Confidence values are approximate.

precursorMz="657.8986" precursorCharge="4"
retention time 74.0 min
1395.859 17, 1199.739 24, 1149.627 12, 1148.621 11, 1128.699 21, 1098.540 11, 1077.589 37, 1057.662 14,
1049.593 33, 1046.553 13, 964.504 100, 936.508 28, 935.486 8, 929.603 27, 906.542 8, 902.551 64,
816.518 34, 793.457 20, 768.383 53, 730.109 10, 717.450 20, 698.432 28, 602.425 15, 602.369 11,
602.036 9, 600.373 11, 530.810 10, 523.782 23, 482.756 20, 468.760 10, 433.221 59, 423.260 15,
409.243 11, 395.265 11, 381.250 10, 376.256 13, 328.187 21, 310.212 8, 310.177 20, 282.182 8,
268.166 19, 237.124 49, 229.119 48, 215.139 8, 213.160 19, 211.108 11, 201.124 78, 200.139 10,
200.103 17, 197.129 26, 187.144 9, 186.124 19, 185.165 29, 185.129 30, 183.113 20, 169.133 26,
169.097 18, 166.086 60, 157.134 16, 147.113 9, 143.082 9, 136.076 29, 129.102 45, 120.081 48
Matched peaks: 147.113 [y1 +K], 376.256 [y3 +TK], 602.425 [y5 +LL], 717.450 [y6 +D], 816.518 [y7 +V], 929.603 [y8 +L], 1057.662 [y9 +Q], 1128.699 [y10 +A], 1199.739 [y11 +A], 600.373 [y11²⁺], 1395.859 [y13 +PV], 698.432 [y13²⁺], 902.551 [y17²⁺], 602.036 [y17³⁺], 730.109 [y21³⁺], 229.119 [b2 +EV], 328.187 [b3 +V], 129.102 [y1-H2O], 211.108 [b2-H2O], 310.177 [b3-H2O], 423.260 [b4-H2O], 201.124 [a2], 268.166 [internal PVA], 310.212 [internal LPV], 381.250 [internal LPVA], 409.243 [internal PPTL], 602.369 [y17³⁺ iso1]
Assignment: EVVIAQGKPPTLPVAAQLVDLLTKK
Certainty: 0.99
Precursor error: +1.0 ppm; Matched intensity: 40%; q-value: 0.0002

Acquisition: The protease here was trypsin. Spectra from Orbitrap Exploris 480, fragmentation method HCD.